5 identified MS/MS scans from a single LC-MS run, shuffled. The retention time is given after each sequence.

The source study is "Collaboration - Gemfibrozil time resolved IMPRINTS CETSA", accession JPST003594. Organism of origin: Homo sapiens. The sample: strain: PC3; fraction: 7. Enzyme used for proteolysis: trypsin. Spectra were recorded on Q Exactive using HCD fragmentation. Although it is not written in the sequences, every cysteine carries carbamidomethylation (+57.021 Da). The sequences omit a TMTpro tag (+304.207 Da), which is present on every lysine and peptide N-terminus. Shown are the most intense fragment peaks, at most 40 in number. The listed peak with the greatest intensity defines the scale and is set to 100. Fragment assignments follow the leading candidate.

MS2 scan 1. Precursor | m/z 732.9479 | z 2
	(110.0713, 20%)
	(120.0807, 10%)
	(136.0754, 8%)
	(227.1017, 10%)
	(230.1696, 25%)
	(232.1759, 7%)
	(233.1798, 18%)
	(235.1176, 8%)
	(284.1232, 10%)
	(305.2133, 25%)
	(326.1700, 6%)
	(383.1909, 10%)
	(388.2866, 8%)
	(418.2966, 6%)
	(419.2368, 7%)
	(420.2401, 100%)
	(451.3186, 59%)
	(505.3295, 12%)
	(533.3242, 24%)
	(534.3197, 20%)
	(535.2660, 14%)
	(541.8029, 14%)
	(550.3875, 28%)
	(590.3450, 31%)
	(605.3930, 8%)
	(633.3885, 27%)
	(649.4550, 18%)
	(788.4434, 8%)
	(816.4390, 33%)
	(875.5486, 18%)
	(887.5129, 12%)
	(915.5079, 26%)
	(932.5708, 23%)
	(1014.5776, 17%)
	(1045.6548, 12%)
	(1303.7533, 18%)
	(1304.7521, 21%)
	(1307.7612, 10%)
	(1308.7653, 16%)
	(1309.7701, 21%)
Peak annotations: 227.1017 int PE; 284.1232 int GPE; 305.2133 cleaved tag; 326.1700 int PEV; 383.1909 int GPEV; 420.2401 b1; 451.3186 y1; 505.3295 a2; 533.3242 b2; 550.3875 y2; 590.3450 b3; 649.4550 y3; 788.4434 a5; 816.4390 b5; 875.5486 y5; 887.5129 a6; 915.5079 b6; 932.5708 y6; 1014.5776 b7; 1045.6548 y7
Matches: {"DIGPEVVK": "99%"}
tR = 47.4 min

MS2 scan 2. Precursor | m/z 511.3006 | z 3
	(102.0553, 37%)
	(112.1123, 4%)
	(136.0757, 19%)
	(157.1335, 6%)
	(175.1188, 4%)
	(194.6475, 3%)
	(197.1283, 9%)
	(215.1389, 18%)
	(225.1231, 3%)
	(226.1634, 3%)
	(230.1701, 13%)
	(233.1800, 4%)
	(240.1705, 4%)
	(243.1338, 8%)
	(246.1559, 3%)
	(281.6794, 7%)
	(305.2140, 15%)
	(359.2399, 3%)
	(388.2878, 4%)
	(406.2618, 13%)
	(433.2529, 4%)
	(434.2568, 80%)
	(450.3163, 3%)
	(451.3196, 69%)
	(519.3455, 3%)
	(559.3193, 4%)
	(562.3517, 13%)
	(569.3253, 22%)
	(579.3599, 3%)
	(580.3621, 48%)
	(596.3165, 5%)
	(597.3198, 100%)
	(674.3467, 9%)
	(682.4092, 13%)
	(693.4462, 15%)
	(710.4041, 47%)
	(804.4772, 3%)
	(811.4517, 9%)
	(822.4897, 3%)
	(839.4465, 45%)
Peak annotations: 102.0553 Imm-E; 136.0757 Imm-Y; 215.1389 int LE-CO; 225.1231 int LE-H2O; 226.1634 y1²⁺; 243.1338 int LE; 281.6794 y2-H2O²⁺; 305.2140 cleaved tag; 406.2618 a1; 434.2568 b1; 451.3196 y1; 562.3517 y2-H2O; 569.3253 a2; 580.3621 y2; 597.3198 b2; 682.4092 a3; 693.4462 y3; 710.4041 b3; 804.4772 y4-H2O; 811.4517 a4; 822.4897 y4; 839.4465 b4
Matches: {"EYLELEK": "98%"}
tR = 51.8 min

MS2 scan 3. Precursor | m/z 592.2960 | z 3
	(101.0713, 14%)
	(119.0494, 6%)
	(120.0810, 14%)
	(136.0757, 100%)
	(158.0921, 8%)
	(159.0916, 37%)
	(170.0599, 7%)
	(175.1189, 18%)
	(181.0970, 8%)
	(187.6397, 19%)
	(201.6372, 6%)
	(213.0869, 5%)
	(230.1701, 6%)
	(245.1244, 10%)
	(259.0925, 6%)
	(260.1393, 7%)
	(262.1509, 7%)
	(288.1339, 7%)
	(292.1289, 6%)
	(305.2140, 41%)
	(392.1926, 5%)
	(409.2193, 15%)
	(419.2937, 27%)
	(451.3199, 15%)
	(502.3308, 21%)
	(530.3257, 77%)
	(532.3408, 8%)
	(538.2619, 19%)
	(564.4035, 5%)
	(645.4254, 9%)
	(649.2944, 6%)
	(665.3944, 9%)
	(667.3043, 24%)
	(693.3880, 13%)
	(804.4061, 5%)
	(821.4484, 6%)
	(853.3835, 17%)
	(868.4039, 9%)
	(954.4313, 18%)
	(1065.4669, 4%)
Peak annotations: 101.0713 Imm-Q; 120.0810 Imm-F; 136.0757 Imm-Y; 158.0921 y1-NH3; 159.0916 Imm-W; 175.1189 y1; 245.1244 y2-NH3; 259.0925 int EE; 260.1393 int TW-CO; 262.1509 y2; 288.1339 int TW; 292.1289 int QY; 305.2140 cleaved tag; 392.1926 y3-NH3; 409.2193 y3; 502.3308 a2; 530.3257 b2; 538.2619 y4; 649.2944 y5-H2O; 665.3944 a3; 667.3043 y5; 693.3880 b3; 821.4484 b4; 853.3835 y6; 954.4313 y7; 1065.4669 y8-NH3
Matches: {"PQYQTWEEFSR": "99%"}
tR = 52.3 min

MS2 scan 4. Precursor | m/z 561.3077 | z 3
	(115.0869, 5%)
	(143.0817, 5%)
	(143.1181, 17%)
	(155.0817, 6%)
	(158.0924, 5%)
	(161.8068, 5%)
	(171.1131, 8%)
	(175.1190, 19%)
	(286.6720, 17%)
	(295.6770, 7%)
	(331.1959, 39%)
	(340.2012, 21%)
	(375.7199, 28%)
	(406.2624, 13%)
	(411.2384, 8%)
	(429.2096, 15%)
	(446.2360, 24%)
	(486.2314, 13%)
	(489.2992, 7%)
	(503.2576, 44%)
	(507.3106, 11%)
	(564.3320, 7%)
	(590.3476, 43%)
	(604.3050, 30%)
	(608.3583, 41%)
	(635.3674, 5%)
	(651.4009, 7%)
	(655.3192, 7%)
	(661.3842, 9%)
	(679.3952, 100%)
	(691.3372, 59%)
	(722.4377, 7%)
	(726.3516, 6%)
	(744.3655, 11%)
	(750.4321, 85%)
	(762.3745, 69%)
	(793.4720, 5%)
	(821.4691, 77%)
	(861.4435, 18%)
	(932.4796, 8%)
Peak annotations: 115.0869 int AA-CO; 143.0817 int AA; 143.1181 int AV-CO; 155.0817 int GP; 158.0924 y1-NH3; 171.1131 int AV; 175.1190 y1; 406.2624 b1; 429.2096 y4-NH3; 446.2360 y4; 486.2314 y5-NH3; 489.2992 b2-H2O; 503.2576 y5; 507.3106 b2; 590.3476 b3-H2O; 604.3050 y6; 608.3583 b3; 651.4009 a4; 661.3842 b4-H2O; 679.3952 b4; 691.3372 y7; 722.4377 a5; 744.3655 y8-H2O; 750.4321 b5; 762.3745 y8; 793.4720 a6; 821.4691 b6; 861.4435 y9; 932.4796 y10
Matches: {"TTTAAAVASTGPSSR": "99%"}
tR = 32.5 min

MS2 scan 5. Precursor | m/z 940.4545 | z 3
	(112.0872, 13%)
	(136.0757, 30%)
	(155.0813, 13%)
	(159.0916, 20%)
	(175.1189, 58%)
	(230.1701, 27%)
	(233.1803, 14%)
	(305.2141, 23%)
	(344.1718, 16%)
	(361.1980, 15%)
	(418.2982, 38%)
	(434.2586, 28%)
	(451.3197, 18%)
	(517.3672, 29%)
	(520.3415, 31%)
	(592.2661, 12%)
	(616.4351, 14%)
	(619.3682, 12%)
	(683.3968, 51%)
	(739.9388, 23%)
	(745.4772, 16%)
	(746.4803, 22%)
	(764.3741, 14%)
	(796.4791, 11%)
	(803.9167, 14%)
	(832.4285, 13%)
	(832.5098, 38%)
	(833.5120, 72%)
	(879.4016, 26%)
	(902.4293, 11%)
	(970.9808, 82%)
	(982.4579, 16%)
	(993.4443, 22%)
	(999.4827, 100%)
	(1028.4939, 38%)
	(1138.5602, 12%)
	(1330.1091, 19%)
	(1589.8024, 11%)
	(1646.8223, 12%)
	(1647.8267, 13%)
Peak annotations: 112.0872 Imm-R-NH3; 136.0757 Imm-Y; 155.0813 int GP; 159.0916 Imm-W; 175.1189 y1; 305.2141 cleaved tag; 344.1718 y2-NH3; 361.1980 y2; 434.2586 b1; 592.2661 y4; 764.3741 b4; 803.9167 y14²⁺; 832.4285 y15²⁺; 879.4016 b5; 902.4293 y7; 970.9808 y17²⁺; 982.4579 y8-NH3; 993.4443 b6; 999.4827 y8; 1028.4939 y18²⁺; 1138.5602 y9-NH3; 1589.8024 y14-NH3; 1646.8223 y15-NH3; 1647.8267 y15-NH3 13C
Matches: {"ETNDDNYGPGPSLRPPNVACWR": "99%"}
tR = 50.7 min